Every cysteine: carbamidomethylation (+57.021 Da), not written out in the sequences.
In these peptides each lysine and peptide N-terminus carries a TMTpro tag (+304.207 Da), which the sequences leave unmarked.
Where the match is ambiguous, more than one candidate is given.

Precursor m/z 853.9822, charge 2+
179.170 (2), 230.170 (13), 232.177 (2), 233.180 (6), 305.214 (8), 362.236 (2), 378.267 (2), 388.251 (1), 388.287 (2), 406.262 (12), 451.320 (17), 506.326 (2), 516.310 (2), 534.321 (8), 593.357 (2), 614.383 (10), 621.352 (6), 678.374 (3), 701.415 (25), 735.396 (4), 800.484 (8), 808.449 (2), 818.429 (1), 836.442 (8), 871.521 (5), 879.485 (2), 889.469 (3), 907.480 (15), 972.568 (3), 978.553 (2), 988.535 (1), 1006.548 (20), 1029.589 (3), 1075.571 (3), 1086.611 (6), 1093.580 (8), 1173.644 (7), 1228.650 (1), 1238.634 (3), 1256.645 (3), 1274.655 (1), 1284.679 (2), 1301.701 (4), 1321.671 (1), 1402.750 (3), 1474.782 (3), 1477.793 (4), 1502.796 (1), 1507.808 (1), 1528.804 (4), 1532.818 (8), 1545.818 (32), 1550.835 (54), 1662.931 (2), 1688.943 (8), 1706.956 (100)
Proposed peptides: {"TQSGGTAVSYK": 0.99}
PTMs: only the fixed ones
Calculated monoisotopic mass: 1705.9496 Da
Error: +0.1 ppm
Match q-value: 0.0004
Peak identities:
451.320,y1+
614.383,y2+
701.415,y3+
800.484,y4+
871.521,y5+
972.568,y6+
1029.589,y7+
1086.611,y8+
1173.644,y9+
1301.701,y10+
406.262,b1+
534.321,b2+
621.352,b3+
678.374,b4+
735.396,b5+
836.442,b6+
907.480,b7+
1006.548,b8+
1093.580,b9+
1256.645,b10+
1284.679,y10-NH3+
516.310,b2-H2O+
818.429,b6-H2O+
889.469,b7-H2O+
988.535,b8-H2O+
1075.571,b9-H2O+
1238.634,b10-H2O+
378.267,a1+
506.326,a2+
593.357,a3+
808.449,a6+
879.485,a7+
978.553,a8+
1228.650,a10+
1706.956,parent+
305.214,tag ion

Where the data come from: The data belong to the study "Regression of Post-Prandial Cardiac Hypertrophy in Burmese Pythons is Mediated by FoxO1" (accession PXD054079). Sample origin: Python bivittatus. Recorded for this sample: material: heart ventricle tissue; mixed: pooled feeding timepoints (TMT multiplex). Proteins were proteolysed with trypsin. The peptides were measured on Q Exactive HF-X. These are deconvoluted peaks, so an ion of higher charge, the precursor included, can appear at its 1+ m/z.